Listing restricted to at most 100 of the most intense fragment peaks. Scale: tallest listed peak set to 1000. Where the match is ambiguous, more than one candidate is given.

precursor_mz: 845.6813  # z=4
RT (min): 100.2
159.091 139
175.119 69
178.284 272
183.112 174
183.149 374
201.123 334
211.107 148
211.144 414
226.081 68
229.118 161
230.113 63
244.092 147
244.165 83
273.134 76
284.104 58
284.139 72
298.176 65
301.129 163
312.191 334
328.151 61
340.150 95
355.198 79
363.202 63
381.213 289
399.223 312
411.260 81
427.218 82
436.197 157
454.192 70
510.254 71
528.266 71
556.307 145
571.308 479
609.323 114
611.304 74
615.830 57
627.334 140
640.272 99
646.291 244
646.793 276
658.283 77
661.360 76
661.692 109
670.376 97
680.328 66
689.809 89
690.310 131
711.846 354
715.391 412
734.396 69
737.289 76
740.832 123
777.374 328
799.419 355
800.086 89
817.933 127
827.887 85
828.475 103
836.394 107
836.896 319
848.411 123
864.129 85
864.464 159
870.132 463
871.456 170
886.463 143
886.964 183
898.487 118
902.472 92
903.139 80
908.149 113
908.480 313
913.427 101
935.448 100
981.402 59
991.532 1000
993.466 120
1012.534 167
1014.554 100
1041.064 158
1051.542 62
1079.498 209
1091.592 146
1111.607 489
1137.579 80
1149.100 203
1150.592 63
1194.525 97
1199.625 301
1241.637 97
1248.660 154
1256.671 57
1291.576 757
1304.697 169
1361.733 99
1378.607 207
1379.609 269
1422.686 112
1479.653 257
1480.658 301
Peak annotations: 159.091 (immonium W), 175.119 (y1), 201.123 (a2), 211.107 (b2-H2O), 229.118 (b2), 298.176 (internal-TVP), 312.191 (internal-PLT), 340.150 (b3-H2O), 411.260 (internal-TVPI), 427.218 (internal-PLTD), 454.192 (b4-H2O), 528.266 (internal-PLTDT), 556.307 (y9^2), 627.334 (internal-PLTDTV), 640.272 (b5-H2O), 658.283 (b5), 661.360 (y16^3), 661.692 (y16^3 13C), 715.391 (y6), 734.396 (internal-PIHSWI), 800.086 (y20^3), 817.933 (y13^2), 828.475 (y7), 870.132 (y22^3), 886.463 (y14^2), 886.964 (y14^2 13C), 908.149 (y23^3), 908.480 (y23^3 13C), 991.532 (y16^2), 1014.554 (y8), 1041.064 (y17^2), 1091.592 (y18^2), 1111.607 (y9), 1149.100 (y19^2), 1199.625 (y20^2), 1248.660 (y10), 1304.697 (y22^2)
Candidate: EVENWNPLTDTVPIHSWIHPWLPLMQAR (confidence 0.99)
PTMs: none; Elemental formula: C157H231N41O41S; Calculated monoisotopic mass: 3378.6972 Da; Precursor mass error: -0.3 ppm; Bond coverage: 16 of 27; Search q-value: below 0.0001; Taxon: Homo sapiens; Neutral mass: 3378.696 Da; Residues whose order the peaks leave open: E1-V2, E3-W5, P7-L8, P13-I14, S16-I18, P23-A27

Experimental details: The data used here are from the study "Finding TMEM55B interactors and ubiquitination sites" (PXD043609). The specimen is from Homo sapiens. Recorded for this sample: strain: U2OS; material: cells; genotype: overexpression of TMEM55B-GFP; extract: GFP immunoprecipitation, gel bands. The protease here was trypsin. Recorded with HCD fragmentation (instrument: Orbitrap Fusion Lumos).